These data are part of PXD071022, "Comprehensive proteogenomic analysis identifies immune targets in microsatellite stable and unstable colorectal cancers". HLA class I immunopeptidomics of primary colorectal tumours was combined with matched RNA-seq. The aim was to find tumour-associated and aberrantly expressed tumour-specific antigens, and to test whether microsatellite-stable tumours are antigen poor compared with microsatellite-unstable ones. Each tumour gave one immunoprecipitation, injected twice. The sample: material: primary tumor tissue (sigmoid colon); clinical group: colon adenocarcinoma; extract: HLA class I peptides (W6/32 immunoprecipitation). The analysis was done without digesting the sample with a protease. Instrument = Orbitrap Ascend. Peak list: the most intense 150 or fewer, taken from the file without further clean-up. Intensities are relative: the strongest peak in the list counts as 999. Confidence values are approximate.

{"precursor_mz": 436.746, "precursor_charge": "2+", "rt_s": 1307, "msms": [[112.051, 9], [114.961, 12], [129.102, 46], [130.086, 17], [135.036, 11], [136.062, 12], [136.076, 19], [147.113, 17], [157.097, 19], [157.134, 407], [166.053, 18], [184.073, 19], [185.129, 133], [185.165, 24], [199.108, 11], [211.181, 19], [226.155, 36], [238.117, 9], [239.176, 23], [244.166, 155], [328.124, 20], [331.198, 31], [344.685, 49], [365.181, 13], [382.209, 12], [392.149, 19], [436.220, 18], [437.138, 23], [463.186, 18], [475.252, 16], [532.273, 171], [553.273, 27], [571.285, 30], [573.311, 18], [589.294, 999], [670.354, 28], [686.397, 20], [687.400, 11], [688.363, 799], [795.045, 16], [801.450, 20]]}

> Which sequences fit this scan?
ALVGGGSSPK, very strong, 99%

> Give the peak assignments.
129.102 -> y1-H2O, 130.086 -> y1-NH3, 147.113 -> y1, 157.097 -> int(VG), 157.134 -> a2, 185.129 -> b2, 226.155 -> y2-H2O, 244.166 -> y2, 331.198 -> y3, 344.685 -> y8²⁺, 475.252 -> y5, 532.273 -> y6, 571.285 -> y7-H2O, 589.294 -> y7, 670.354 -> y8-H2O, 688.363 -> y8, 801.450 -> y9

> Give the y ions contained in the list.
y1, y2, y3, y5, y6, y7, y8 and y9.

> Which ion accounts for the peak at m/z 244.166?
m/z 244.166 is assigned as y2, that is, the last 2 residues (PK), charge 1+.

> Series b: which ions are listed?
b2.